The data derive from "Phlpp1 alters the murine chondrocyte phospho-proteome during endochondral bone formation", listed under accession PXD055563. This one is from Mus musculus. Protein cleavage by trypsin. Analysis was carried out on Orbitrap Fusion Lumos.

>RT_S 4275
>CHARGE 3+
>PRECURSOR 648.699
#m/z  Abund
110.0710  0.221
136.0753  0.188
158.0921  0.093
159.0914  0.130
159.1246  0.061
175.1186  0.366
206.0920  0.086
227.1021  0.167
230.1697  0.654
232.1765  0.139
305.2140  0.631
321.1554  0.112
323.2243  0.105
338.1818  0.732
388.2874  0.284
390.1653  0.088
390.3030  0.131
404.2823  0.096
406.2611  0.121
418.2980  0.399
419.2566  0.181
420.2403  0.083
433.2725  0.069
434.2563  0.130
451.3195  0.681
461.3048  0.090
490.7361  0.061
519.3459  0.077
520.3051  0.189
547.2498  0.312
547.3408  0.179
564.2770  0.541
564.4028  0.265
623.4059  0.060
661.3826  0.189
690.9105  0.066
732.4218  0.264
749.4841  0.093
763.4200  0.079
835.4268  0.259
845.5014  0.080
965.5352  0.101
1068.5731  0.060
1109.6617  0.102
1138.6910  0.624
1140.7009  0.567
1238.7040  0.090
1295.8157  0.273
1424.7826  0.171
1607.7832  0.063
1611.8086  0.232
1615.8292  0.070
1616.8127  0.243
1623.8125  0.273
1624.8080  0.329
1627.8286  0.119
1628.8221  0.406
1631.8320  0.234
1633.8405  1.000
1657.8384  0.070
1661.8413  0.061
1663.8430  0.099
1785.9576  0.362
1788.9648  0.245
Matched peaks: 175.12: y1, 338.18: y2, 564.28: y4, 1109.66: y6, 1238.70: y7, 1424.78: y8, 763.42: y9^2, 419.26: b1, 520.31: b2, 835.43: b4, 690.91: b6^2, 158.09: y1-17, 321.16: y2-17, 547.25: y4-17, 390.17: int. PEY, 136.08: immonium Y, 159.09: immonium W, 305.21: tag ion
Sequences that fit: {"[TMTpro]-NTWELK[TMTpro]PEYR": "very strong, 99%"}
Share of listed intensity explained: 30%; Bonds covered: 7 of 9; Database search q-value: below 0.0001; Observed mass: 1943.075 Da; Stretches of unproven order: L5-K6, P7-E8